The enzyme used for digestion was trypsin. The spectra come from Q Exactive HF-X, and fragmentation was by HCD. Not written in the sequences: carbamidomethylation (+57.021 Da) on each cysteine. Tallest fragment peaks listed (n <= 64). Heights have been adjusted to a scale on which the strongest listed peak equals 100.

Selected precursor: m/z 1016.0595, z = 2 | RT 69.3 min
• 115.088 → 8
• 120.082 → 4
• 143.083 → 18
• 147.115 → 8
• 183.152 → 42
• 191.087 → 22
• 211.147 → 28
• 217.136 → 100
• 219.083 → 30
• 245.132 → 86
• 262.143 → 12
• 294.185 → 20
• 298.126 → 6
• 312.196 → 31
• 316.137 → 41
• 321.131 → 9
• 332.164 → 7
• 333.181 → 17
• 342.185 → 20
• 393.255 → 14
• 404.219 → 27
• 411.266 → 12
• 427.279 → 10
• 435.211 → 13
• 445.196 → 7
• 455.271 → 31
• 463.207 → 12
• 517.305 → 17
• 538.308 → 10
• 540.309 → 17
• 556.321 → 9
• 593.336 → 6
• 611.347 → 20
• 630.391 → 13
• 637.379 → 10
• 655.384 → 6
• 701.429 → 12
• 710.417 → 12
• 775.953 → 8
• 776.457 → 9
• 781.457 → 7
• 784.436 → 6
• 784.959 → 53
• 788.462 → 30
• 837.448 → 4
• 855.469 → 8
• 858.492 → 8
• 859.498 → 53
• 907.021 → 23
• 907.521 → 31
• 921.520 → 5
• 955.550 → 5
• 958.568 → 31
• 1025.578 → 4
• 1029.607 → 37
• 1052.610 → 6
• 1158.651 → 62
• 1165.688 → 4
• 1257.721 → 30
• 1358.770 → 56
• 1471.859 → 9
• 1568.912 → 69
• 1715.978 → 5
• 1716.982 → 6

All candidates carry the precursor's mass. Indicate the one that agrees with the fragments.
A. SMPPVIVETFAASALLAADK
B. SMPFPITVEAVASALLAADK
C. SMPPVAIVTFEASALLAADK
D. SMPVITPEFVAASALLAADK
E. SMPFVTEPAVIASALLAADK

Answer: B
The number of matched b and y ions is 14 for A, 23 for B, 14 for C, 15 for D and 17 for E.

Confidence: 99%
Fragment ions: internal-PF-CO at 217.14; internal-PF at 245.13; y(16) at 1568.91; y(12) at 1158.65; y(14) at 1358.77; y(9) at 859.50; y(16) 2+ at 784.96; internal-PI-CO at 183.15; b(3) at 316.14; y(11) at 1029.61; y(18) 2+ 13C at 907.52; internal-PIT at 312.20; y(10) at 958.57; internal-PFPI at 455.27; b(2) at 219.08; y(8) at 788.46; y(13) at 1257.72; internal-PI at 211.15; y(4) at 404.22; y(18) 2+ at 907.02; a(2) at 191.09; internal-PITVEA at 611.35; internal-PFP at 342.19; internal-PIT-H2O at 294.19; internal-AA at 143.08; y(3) at 333.18; y(5) at 517.31; internal-PITVE at 540.31; a(4) at 435.21; y(6) at 630.39; internal-PITV at 411.27; b(4) at 463.21; y(2) at 262.14; y(7) at 701.43; internal-PFPIT at 556.32; y(15) at 1471.86; y(16)-H2O 2+ 13C at 776.46; y(17) 2+ at 858.49; internal-AA-CO at 115.09; y(1) at 147.12; y(16)-H2O 2+ at 775.95; b(4)-H2O at 445.20; y(17) 13C at 1716.98; b(3)-H2O at 298.13; y(17) at 1715.98; F immonium at 120.08